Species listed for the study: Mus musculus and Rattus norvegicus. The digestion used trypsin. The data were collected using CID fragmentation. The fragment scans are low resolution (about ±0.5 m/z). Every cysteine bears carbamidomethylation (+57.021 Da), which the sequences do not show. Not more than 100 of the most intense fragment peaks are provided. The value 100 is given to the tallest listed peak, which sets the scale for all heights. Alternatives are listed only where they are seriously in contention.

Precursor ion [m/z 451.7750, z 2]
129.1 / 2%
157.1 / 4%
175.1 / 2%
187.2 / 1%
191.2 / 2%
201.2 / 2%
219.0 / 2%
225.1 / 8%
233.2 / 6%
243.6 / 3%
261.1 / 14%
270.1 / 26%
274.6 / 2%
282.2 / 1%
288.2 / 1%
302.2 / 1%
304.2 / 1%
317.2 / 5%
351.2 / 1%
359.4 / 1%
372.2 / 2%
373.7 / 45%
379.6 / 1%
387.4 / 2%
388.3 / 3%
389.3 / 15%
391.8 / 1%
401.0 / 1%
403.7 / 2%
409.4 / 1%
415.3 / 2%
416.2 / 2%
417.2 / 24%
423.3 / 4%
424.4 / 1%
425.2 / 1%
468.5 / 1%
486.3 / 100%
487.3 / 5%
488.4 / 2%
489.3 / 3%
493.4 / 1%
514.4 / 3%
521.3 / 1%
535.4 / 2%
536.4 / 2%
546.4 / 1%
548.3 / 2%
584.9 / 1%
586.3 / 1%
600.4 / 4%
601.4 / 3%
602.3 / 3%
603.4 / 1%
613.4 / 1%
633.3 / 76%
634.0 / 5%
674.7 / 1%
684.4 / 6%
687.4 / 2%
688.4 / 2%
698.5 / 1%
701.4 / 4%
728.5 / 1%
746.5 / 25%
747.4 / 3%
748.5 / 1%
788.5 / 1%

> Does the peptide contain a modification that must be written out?
No, nothing to report.

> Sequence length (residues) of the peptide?
Residue count: 8.

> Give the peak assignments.
175.1 y1; 243.6 y4^2; 270.1 b3; 317.2 y5^2; 372.2 y3-17; 373.7 y6^2; 389.3 y3; 417.2 b4; 423.3 y7^2; 486.3 y4; 487.3 y4 isotope; 514.4 b5; 633.3 y5; 746.5 y6; 747.4 y6 isotope

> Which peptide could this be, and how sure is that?
GVIFPTLR 0.99

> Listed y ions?
y1, y3, y4, y5, y6 and y7.

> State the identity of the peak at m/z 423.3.
What appears at m/z 423.3 is y7^2, namely the last 7 residues (VIFPTLR), charge 2+.